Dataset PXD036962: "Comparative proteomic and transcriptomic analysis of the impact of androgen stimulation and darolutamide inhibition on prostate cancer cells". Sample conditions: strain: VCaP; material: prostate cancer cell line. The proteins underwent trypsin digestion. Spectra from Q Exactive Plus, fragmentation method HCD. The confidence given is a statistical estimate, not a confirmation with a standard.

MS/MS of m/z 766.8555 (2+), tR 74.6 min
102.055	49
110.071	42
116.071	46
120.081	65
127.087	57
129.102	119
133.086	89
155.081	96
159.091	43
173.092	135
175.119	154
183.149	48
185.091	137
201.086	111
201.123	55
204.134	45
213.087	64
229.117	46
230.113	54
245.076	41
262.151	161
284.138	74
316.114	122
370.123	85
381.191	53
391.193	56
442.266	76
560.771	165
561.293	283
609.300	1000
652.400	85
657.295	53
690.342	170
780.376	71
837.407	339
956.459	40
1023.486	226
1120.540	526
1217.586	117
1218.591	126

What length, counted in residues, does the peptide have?
Peptide length = 13 residues.

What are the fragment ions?
* 102.06 = E immonium
* 120.08 = F immonium
* 159.09 = W immonium
* 173.09 = a2
* 175.12 = y1
* 185.09 = internal DP-CO
* 201.09 = b2
* 213.09 = internal DP
* 245.08 = internal ED
* 262.15 = y2
* 284.14 = internal PW
* 316.11 = b3
* 381.19 = internal PPW
* 391.19 = y3
* 560.77 = y9++
* 561.29 = y5
* 609.30 = y10++
* 690.34 = y6
* 837.41 = y7
* 1023.49 = y8
* 1120.54 = y9
* 1217.59 = y10
* 1218.59 = y10 13C

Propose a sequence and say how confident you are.
AEDPPWFEGLESR - near certain